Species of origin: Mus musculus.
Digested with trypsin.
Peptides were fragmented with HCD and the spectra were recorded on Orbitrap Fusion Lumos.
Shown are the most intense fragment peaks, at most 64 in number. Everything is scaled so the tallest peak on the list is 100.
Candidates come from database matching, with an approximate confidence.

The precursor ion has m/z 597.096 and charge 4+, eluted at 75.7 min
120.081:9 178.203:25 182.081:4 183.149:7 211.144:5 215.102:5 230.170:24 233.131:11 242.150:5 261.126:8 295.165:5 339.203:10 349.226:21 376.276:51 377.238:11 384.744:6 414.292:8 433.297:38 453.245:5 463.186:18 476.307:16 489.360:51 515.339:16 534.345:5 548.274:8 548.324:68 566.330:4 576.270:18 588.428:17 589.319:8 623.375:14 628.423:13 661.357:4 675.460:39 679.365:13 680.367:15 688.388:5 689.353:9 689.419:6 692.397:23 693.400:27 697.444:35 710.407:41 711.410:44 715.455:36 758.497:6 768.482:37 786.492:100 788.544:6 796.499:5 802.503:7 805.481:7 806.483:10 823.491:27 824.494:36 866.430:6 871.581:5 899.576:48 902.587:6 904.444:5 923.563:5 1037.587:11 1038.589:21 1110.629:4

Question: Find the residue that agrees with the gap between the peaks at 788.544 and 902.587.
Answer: A residue mass of 114.043, that of asparagine (N), matches the observed gap of 114.043.

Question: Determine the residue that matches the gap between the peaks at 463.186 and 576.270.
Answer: Gap 113.084: leucine or isoleucine (L/I), residue mass 113.084.

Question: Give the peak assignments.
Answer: 376.276 (y1), 489.360 (y2), 675.460 (y4), 230.170 (tag ion), 576.270 (b5), 463.186 (b4), 588.428 (y3), 233.131 (a2), 339.203 (IQP internal), 689.353 (b6), 548.274 (a5), 261.126 (b2), 788.544 (y5), 902.587 (y6), 453.245 (PLQN internal), 904.444 (b9), 566.330 (PLQNL internal), 661.357 (a6)

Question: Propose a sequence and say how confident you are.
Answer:
1) M[Oxidation]ISDLIASGIQPLQNLSVLK[TMT6plex] - 99%

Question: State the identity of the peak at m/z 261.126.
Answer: Peak at m/z 261.126, assigned b2: the first 2 residues (MI), charge 1+.

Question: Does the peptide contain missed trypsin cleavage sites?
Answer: None.

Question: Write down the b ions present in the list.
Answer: b2, b4, b5, b6 and b9.

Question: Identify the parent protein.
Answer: Maleylacetoacetate isomerase (Gstz1, Q9WVL0), residues 101 to 120.